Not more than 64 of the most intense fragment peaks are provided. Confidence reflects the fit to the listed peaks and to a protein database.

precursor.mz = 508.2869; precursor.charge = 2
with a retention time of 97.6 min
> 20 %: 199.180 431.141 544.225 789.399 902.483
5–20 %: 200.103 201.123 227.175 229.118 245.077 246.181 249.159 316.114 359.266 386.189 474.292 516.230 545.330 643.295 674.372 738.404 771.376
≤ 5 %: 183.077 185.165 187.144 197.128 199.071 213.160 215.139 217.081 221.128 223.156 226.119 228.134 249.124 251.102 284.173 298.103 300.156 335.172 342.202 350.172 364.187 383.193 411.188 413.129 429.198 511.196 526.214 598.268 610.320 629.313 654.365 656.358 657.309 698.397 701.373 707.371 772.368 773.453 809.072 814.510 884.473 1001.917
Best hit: LLDEADLVK (confidence 99%)
Mods: none
Elemental formula: C45H78N10O16
Mass error: -0.5 ppm
Matched intensity: 72%
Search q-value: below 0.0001
Protein match: Protein BatD (CT0061, Q8KGA7)
Precursor neutral mass: 1014.559 Da
Residues whose order the peaks leave open: V8-K9
What each peak is: 185.165 LV-28 internal | 199.180 a2 | 201.123 LD-28 internal | 213.160 LV internal | 217.081 DE-28 internal | 227.175 b2 | 229.118 LD internal | 245.077 DE internal | 246.181 y2 | 298.103 DEA-18 internal | 300.156 ADL internal | 316.114 DEA internal | 342.202 b3 | 359.266 y3 | 429.198 LDEA internal | 431.141 DEAD internal | 474.292 y4 | 545.330 y5 | 629.313 a6 | 656.358 y6-18 | 657.309 b6 | 674.372 y6 | 772.368 y7-17 | 789.399 y7 | 884.473 y8-18 | 902.483 y8

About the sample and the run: Sampled organism(s): Chlorobaculum tepidum TLS. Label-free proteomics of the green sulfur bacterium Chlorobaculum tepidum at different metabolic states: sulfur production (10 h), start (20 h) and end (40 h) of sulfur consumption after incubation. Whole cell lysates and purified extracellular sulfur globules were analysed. Sample conditions: material: whole cell lysate; time: 20 hours post incubation. The proteins underwent trypsin digestion. These are HCD spectra.